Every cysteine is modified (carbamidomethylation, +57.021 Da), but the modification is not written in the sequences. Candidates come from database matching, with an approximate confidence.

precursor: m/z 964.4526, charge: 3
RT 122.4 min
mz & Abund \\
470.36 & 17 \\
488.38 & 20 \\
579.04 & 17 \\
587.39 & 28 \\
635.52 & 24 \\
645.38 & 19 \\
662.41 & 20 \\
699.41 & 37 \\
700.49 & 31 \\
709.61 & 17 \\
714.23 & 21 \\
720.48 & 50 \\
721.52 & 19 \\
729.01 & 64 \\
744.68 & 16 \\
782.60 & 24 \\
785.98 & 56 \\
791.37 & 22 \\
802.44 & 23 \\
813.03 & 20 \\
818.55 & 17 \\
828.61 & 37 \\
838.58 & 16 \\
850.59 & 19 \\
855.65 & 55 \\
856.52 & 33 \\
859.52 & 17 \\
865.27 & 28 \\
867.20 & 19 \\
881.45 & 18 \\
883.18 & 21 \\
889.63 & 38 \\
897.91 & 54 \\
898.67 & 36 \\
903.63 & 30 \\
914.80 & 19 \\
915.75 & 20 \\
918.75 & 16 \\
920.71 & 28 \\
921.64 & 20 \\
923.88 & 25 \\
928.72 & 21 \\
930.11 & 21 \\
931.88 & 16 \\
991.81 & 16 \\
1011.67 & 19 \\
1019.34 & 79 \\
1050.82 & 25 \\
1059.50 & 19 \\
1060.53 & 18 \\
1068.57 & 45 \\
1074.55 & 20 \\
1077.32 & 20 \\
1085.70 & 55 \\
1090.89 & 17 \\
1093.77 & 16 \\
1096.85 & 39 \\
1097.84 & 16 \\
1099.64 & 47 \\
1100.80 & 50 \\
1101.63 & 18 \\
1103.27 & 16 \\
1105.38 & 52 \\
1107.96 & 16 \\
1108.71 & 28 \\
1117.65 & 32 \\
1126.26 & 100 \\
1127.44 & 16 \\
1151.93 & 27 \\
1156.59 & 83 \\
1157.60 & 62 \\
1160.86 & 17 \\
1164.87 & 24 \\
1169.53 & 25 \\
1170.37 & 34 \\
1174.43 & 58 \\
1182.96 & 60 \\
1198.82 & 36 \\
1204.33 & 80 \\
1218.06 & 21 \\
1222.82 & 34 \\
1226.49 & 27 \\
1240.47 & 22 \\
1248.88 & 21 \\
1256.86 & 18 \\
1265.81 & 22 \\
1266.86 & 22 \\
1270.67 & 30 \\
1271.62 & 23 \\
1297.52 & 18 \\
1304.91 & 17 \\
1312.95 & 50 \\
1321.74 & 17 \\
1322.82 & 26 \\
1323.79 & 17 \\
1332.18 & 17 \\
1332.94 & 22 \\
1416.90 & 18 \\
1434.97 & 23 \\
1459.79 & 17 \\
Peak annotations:
* 579.04 = y10++
* 699.41 = y5
* 785.98 = y13++
* 791.37 = b7
* 855.65 = y7
* 856.52 = y7 M+1
* 1019.34 = b18++
* 1099.64 = y9
* 1108.71 = y19++
* 1156.59 = y10
* 1157.60 = y10 M+1
* 1222.82 = b11
* 1321.74 = b12
Rank 1: TFNEALDTTQTVIWN[Deamidated]GPM[Oxidation]GVFEFEK, 0.80
Measured neutral mass: 2890.336 Da

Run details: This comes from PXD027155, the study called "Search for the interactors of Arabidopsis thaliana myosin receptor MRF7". The origin of the sample is Arabidopsis thaliana. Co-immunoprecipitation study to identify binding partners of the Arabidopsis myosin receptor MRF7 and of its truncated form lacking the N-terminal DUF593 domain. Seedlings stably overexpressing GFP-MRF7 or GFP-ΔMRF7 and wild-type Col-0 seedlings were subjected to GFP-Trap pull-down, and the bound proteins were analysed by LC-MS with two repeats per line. Conditions of this sample: strain: Col-0; material: whole seedlings; genotype: overexpression of GFP-MRF7; treatment: GFP-Trap pull-down; time: 2 weeks; medium: half-strength MS agar; extract: GFP-Trap co-immunoprecipitate, in-gel trypsin digest. Enzyme used for proteolysis: trypsin. For these measurements the instrument was LTQ Orbitrap Velos and fragmentation was done by CID. Fragments were measured at unit resolution, so match them within 0.5 m/z.